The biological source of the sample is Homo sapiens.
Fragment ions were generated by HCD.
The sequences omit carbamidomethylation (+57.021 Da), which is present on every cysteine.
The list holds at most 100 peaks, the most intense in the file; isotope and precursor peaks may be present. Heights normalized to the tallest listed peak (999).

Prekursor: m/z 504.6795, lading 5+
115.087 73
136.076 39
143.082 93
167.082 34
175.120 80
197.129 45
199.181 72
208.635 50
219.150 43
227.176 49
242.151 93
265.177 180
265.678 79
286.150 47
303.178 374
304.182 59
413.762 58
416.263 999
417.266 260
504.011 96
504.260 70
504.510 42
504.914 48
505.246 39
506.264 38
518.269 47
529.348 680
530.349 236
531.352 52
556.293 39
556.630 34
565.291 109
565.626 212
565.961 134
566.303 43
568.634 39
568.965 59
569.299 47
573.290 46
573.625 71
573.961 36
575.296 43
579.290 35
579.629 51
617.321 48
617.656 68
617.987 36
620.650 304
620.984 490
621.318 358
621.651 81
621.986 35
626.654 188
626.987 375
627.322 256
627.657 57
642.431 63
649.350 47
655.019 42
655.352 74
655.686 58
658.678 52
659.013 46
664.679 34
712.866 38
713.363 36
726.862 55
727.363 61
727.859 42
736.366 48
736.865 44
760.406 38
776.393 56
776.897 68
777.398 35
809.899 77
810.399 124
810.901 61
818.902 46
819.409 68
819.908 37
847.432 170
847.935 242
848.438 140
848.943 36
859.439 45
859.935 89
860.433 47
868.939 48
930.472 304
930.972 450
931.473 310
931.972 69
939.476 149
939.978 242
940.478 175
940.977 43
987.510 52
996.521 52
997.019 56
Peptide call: AAVFVSHLHADHHTGLPSILLQR
Chance of being right: 0.99
PTMs: none
Formula: C114H179N35O30
Calculated mass: 2518.3557 Da
Share of listed intensity explained: 63%
Protein: Zinc phosphodiesterase ELAC protein 2 (ELAC2, Q9BQ52)
Species: Homo sapiens
Annotation: 115.087 a2 | 143.082 b2 | 175.120 y1 | 199.181 internal IL-CO | 208.635 y3 2+ | 227.176 internal IL | 242.151 b3 | 265.177 y4 2+ | 265.678 y4 2+ 13C | 286.150 y2-NH3 | 303.178 y2 | 304.182 y2 13C | 413.762 y7 2+ | 416.263 y3 | 417.266 y3 13C | 529.348 y4 | 530.349 y4 13C | 531.352 y4 13C2 | 565.291 b16 3+ | 565.626 b16 3+ 13C | 565.961 b16 3+ 13C2 | 626.654 b18 3+ | 626.987 b18 3+ 13C | 627.322 b18 3+ 13C2 | 627.657 b18 3+ 13C3 | 642.431 y5 | 847.432 b16 2+ | 847.935 b16 2+ 13C | 848.438 b16 2+ 13C2 | 848.943 b16 2+ 13C3 | 930.472 b18-H2O 2+ | 930.972 b18-H2O 2+ 13C | 931.473 b18-H2O 2+ 13C2 | 931.972 b18-H2O 2+ 13C3 | 939.476 b18 2+ | 939.978 b18 2+ 13C | 940.478 b18 2+ 13C2 | 940.977 b18 2+ 13C3